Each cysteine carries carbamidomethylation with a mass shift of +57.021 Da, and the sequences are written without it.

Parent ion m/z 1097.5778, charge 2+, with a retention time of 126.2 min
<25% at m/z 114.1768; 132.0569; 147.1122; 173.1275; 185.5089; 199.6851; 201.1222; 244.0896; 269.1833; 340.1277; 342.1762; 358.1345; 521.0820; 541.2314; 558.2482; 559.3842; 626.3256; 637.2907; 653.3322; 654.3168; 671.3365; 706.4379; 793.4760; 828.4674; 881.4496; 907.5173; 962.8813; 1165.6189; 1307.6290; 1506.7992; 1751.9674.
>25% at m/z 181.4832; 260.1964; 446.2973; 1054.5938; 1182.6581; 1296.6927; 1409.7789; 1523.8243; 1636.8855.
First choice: SIENNLNLNQFNSFISVIK, 0.99
Elemental formula: C98H156N26O31
Monoisotopic mass: 2193.1430 Da
Share of listed intensity explained: 74%
Organism: Homo sapiens
Observed mass: 2193.141 Da
Residues whose order the peaks leave open: S1-I2, E3-N5, S16-V17
Assigned peaks: y13 = 1523.8243 | y11 = 1296.6927 | y9 = 1054.5938 | y12 = 1409.7789 | y4 = 446.2973 | y10 = 1182.6581 | y2 = 260.1964 | y14 = 1636.8855 | y5 = 559.3842 | a2 = 173.1275 | y13-NH3 = 1506.7992 | b5 = 558.2482 | b5-NH3 = 541.2314 | y8 = 907.5173 | y10-NH3 = 1165.6189 | b6-NH3 = 654.3168 | b2 = 201.1222 | b6 = 671.3365 | y1 = 147.1122 | NNL internal = 342.1762 | b6-H2O = 653.3322 | y7 = 793.4760 | b8-NH3 = 881.4496 | ENN internal = 358.1345 | y6 = 706.4379

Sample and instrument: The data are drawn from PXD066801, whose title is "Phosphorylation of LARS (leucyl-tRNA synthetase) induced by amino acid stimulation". The sample was prepared from Homo sapiens. Sample details: strain: HEK293T; material: cells; genotype: overexpression of FLAG-tagged LARS; extract: anti-FLAG affinity purification, in-gel digest of LARS band. Cleaved with trypsin. Data were collected on Orbitrap Eclipse.